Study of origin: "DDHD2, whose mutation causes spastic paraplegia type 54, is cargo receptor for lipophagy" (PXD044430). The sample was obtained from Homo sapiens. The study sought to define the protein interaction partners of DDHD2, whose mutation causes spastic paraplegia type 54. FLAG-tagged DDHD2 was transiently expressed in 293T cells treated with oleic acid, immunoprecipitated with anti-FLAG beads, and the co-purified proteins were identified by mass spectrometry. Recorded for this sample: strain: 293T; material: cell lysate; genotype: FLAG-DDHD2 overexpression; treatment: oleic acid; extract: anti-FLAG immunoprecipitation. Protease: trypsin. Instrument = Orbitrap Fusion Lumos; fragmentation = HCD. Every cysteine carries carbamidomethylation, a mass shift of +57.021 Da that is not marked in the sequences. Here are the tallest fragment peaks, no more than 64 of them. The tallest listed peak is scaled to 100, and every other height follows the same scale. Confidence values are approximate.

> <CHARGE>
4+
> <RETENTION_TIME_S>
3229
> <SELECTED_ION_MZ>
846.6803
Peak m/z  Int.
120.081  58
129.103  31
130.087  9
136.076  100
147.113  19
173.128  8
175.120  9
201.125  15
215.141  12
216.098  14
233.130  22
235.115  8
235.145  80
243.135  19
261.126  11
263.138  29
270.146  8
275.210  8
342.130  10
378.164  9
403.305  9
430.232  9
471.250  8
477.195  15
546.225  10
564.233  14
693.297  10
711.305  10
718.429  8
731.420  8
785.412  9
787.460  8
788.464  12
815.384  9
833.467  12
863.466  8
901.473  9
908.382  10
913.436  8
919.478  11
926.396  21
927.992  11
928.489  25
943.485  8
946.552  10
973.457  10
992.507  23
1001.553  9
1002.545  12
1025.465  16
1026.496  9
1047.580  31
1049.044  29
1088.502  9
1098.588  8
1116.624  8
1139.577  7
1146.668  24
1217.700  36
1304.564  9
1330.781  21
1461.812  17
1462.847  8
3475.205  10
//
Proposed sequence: YVPYSESFSQVLEETYMLAVTLDEWKKK [0.99]
Precursor mass error: +7.0 ppm | Bonds covered: 17 of 27 | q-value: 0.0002
Annotation: 136.076 [immonium Y]; 235.145 [a2+]; 120.081 [immonium F]; 1217.700 [y10+]; 1047.580 [y8+]; 129.103 [y1-H2O+]; 263.138 [b2+]; 1049.044 [y17++]; 1146.668 [y9+]; 992.507 [y16++]; 233.130 [int PY-CO]; 1330.781 [y11+]; 243.135 [int LE]; 147.113 [y1+]; 1461.812 [y12+]; 201.125 [int VT]; 216.098 [int SQ]; 564.233 [int PYSES]; 833.467 [y6+]; 215.141 [int TL]; 927.992 [y15++]; 919.478 [y15-NH3++]; 261.126 [int PY]; 946.552 [y7+]; 711.305 [int PYSESF]; 403.305 [y3+]; 130.087 [y1-NH3+]; 718.429 [y5+]; 1098.588 [y18++]; 731.420 [y12++]; 471.250 [int VLEE]; 863.466 [y14++]; 173.128 [int VT-CO]; 275.210 [y2+]